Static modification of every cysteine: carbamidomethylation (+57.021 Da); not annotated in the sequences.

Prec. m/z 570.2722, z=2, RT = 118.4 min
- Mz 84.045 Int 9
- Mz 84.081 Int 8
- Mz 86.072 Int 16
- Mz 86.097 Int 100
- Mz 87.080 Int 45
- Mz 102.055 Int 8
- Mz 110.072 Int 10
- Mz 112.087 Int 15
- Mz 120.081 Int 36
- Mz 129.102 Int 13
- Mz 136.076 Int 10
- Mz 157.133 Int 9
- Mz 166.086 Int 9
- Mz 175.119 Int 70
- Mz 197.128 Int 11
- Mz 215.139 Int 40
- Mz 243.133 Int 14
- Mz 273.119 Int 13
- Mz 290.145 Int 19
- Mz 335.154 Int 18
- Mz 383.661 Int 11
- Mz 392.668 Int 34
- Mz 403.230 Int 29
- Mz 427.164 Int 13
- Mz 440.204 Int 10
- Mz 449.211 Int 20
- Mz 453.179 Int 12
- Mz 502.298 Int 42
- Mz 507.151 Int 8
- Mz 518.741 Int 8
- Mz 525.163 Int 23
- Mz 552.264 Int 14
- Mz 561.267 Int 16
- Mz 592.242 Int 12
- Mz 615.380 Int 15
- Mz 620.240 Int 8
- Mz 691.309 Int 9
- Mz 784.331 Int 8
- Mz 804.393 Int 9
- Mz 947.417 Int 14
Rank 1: ES(+79.97)IDLVLDR
Assignment confidence: 85%
Molecular formula: C45H79N12O20P; Theoretical neutral mass: 1138.5271 Da; Matched intensity: 48%; Bonds covered: 5 of 8; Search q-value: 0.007; From protein: Tubulin alpha-8 chain (Tuba8, Q9JJZ2); Taxon: Mus musculus; Observed mass: 1138.530 Da; Residues whose order the peaks leave open: E1-D4
Peak labels: 175.119: y1; 290.145: y2; 403.230: y3; 502.298: y4; 615.380: y5; 525.163: b4; 273.119: y2-NH3; 507.151: b4-H2O; 947.417: b8-H2O; 102.055: a1; 561.267: p-H2O(2+); 84.045: imm E-H2O; 86.097: imm L/I; 112.087: imm R-NH3

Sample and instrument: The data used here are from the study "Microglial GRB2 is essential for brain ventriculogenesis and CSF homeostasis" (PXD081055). The analysed material came from Mus musculus. Conditions of this sample: material: whole brain; genotype: microglia-specific Grb2 knockout (Cx3cr1-Cre Grb2 fl/fl); health: hydrocephalus. Digestion was done with trypsin. Spectra from Q Exactive Plus, fragmentation method HCD.